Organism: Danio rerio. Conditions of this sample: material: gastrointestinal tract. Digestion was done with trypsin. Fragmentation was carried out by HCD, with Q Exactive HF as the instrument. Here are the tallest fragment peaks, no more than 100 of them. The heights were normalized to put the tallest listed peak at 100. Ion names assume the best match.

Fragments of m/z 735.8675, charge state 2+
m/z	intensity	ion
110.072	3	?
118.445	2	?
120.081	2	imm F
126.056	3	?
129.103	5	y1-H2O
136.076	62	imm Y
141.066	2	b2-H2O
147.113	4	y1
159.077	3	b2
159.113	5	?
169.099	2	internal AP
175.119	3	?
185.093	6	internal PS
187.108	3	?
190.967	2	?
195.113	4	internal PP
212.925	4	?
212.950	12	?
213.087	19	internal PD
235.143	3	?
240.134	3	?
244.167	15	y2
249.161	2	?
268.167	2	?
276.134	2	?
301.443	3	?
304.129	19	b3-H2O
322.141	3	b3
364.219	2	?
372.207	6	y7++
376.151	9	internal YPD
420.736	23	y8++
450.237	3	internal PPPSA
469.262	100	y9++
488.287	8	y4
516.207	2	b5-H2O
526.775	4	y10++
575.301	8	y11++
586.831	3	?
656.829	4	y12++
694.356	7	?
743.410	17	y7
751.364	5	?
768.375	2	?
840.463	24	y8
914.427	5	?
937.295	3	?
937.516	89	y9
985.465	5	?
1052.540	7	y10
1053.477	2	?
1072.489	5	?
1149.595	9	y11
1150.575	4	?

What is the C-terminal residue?
It is lysine (K).

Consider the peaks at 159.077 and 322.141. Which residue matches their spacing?
The gap is 163.064, which matches tyrosine (Y), residue mass 163.063.

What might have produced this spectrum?
GTYPDPPPSAPFPK
P(correct): 99%

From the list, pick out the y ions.
y1, y2, y4, y7, y8, y9, y10, y11 and y12.